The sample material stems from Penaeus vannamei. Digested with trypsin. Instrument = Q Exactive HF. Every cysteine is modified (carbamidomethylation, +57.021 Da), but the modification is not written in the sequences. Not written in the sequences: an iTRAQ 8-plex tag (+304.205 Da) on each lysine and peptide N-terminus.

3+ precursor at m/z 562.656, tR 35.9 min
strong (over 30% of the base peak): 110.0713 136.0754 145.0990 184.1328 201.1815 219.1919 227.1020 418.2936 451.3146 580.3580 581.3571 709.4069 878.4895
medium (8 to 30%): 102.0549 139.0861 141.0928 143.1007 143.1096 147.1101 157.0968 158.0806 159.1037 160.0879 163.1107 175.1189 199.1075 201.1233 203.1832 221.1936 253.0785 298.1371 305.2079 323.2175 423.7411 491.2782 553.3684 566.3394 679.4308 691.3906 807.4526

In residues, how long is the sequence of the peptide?
9 residues long.

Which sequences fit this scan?
LYPEAVEEK (prob. 0.99)

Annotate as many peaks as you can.
b2 581.3571 | b1 418.2936 | y1 451.3146 | y3 709.4069 | Imm-Y 136.0754 | y2 580.3580 | PE internal 227.1020 | b5 878.4895 | b4 807.4526 | PEA internal 298.1371 | a2 553.3684 | PE-CO internal 199.1075 | Imm-E 102.0549 | y3-H2O 691.3906